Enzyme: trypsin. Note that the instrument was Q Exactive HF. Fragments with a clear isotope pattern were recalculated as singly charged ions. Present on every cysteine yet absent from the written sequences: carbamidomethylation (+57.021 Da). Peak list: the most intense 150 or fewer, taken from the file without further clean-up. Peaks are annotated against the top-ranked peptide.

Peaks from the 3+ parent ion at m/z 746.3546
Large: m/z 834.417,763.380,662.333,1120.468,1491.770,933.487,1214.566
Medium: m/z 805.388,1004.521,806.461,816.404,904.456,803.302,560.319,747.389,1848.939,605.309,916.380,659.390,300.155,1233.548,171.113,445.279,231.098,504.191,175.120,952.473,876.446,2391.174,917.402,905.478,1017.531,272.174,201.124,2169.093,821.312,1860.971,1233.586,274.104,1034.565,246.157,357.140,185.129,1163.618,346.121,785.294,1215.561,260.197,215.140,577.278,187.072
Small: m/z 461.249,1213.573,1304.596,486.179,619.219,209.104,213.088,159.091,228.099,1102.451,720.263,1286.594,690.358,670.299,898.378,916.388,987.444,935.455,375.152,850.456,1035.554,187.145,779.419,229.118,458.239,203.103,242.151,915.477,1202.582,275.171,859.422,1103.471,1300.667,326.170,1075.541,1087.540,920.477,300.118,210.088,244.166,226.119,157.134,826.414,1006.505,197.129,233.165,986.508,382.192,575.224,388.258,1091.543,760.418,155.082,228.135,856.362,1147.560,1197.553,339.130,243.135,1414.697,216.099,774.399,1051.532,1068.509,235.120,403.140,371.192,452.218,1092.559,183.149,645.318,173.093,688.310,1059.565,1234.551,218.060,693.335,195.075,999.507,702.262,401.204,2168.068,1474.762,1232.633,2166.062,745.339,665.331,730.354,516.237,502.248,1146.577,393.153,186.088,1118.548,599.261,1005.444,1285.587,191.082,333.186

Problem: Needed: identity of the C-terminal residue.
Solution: Lysine, written K.

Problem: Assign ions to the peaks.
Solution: AT-H2O internal (155.082), IA-CO internal (157.134), AV internal (171.113), AT internal (173.093), IA internal (185.129), GQ internal (186.088), GE internal (187.072), TI-CO internal (187.145), TI-H2O internal (197.129), DL-CO internal (201.124), TT internal (203.103), ET-H2O internal (213.088), TI internal (215.140), GC internal (218.060), DL internal (229.118), ET internal (231.098), QI internal (242.151), y2 (260.197), b3 (274.104), IAD internal (300.155), CGQ internal (346.121), b4-H2O (357.140), ADLA internal (371.192), b4 (375.152), y7^2 (382.192), y3 (388.258), TIAD internal (401.204), GCGQ internal (403.140), y4 (445.279), y9-H2O^2 (458.239), b5-H2O (486.179), b5 (504.191), y5 (605.309), b6 (619.219), y6 (662.333), b7-H2O (702.262), b7 (720.263), y7 (763.380), b8-H2O (803.302), y8-H2O (816.404), b8 (821.312), y8 (834.417), y9-H2O (915.477), b9-H2O (916.388), y9 (933.487), y10-H2O (986.508), y10 (1004.521), b10 (1005.444), b11-H2O (1102.451), b11 (1120.468), y12 (1232.633), b12 (1233.548), b12 13C (1234.551), b13 (1304.596)

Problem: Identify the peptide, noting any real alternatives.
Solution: SGETEDTTIADLAVATGCGQIK - firm, 99%

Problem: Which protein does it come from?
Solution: Enolase (eno1, A0ABY3YS50), residues 376 to 397.

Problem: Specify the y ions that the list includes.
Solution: y2, y3, y4, y5, y6, y7, y8, y9, y10 and y12.